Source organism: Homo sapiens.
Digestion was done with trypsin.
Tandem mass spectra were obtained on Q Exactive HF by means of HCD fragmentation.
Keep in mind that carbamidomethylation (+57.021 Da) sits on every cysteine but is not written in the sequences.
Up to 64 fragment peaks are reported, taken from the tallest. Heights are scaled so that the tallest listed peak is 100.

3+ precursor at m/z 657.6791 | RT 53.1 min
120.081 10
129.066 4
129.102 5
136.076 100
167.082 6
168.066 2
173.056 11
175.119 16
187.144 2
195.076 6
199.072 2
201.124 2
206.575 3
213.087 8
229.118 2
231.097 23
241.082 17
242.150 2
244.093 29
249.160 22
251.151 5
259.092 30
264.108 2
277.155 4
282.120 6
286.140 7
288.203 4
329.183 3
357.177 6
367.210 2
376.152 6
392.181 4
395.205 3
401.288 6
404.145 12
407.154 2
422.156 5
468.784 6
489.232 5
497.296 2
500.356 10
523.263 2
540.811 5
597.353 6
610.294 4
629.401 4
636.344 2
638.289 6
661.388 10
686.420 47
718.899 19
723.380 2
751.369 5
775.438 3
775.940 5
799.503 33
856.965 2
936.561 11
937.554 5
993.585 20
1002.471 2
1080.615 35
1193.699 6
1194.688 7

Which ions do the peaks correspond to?
175.119 (y1 +R) | 288.203 (y2 +I) | 401.288 (y3 +L) | 500.356 (y4 +V) | 629.401 (y5 +E) | 686.420 (y6 +G) | 799.503 (y7 +L) | 936.561 (y8 +H) | 468.784 (y8^2) | 993.585 (y9 +G) | 497.296 (y9^2) | 1080.615 (y10 +S) | 540.811 (y10^2) | 1193.699 (y11 +L) | 597.353 (y11^2) | 661.388 (y13^2 +GA) | 718.899 (y14^2 +D) | 775.438 (y15^2 +I) | 856.965 (y16^2 +Y) | 259.092 (b2 +EE) | 422.156 (b3 +Y) | 241.082 (b2-18) | 404.145 (b3-18) | 231.097 (a2) | 129.066 (internal GA) | 173.056 (internal DG) | 201.124 (internal LS) | 229.118 (internal ID) | 242.150 (internal GAL) | 244.093 (internal DGA) | 249.160 (internal YI-28) | 251.151 (internal HL) | 264.108 (internal SGH-18) | 277.155 (internal YI) | 282.120 (internal SGH) | 286.140 (internal IDG) | 329.183 (internal GALS) | 357.177 (internal IDGA) | 392.181 (internal YID) | 395.205 (internal LSGH) | 136.076 (imm Y) | 775.940 (y15^2 13C)

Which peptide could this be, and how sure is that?
EEYIDGALSGHLGEVLIR (0.99)

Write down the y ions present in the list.
y1, y2, y3, y4, y5, y6, y7, y8, y9, y10, y11, y13, y14, y15 and y16.

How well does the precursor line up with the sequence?
Computed m/z 657.6776, giving +2.3 ppm error.

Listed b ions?
b2 and b3.

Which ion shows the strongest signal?
That peak, m/z 136.076, is imm Y: the immonium ion of tyrosine.